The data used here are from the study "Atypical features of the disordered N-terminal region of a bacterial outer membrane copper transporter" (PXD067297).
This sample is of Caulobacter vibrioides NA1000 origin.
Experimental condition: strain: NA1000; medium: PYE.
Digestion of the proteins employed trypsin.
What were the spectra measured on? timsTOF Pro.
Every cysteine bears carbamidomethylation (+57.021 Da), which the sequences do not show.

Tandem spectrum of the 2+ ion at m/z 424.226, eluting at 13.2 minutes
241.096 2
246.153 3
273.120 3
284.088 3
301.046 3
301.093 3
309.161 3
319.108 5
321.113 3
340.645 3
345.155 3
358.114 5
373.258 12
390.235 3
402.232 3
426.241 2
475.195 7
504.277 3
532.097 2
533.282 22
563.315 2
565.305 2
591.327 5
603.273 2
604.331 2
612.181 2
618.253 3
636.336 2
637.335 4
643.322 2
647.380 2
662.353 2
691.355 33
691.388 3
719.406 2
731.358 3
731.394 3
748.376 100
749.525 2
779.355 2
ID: VGGTCVVR, probability 98%
Modifications: only the fixed ones
Elemental formula: C34H62N12O11S
Explained intensity: 69%
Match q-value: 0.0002
From protein: Glutathione reductase (CCNA_02387, A0A0H3C9N8)
Location: 39-46
Protein's organism: Caulobacter vibrioides
Precursor neutral mass: 846.437 Da
Fragment ions: 373.26 y3 | 533.28 y4 | 691.36 y6 | 748.38 y7 | 475.20 b5 | 309.16 y5-NH3++ | 731.36 y7-NH3 | 301.09 internal GTC-H2O | 319.11 internal GTC